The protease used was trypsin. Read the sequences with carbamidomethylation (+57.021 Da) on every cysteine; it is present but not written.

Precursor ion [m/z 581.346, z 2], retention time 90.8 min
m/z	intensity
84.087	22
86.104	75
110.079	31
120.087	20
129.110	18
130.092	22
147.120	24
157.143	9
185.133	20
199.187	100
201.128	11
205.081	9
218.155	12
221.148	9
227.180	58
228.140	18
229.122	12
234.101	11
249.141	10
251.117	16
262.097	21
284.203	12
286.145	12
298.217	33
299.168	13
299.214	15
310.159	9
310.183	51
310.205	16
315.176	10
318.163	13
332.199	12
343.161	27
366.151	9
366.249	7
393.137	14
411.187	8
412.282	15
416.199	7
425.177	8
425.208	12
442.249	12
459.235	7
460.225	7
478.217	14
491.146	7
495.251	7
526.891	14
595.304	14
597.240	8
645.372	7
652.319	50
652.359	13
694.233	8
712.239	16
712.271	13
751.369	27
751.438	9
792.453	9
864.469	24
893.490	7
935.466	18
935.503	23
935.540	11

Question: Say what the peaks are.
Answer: 310.18 = y2, 425.21 = y3, 595.30 = y5, 652.32 = y6, 751.37 = y7, 864.47 = y8, 935.50 = y9, 227.18 = b2, 298.22 = b3, 318.16 = y6-NH3 2+, 199.19 = a2, 343.16 = int(GGID)

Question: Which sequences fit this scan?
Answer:
1. ILALVGGIDYK - 0.99

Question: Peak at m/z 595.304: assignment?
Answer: The ion y5 gives the peak at m/z 595.304; it corresponds to the last 5 residues (GIDYK), charge 1+.

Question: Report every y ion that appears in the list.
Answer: y2, y3, y5, y6, y7, y8 and y9.

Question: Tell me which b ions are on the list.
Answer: b2 and b3.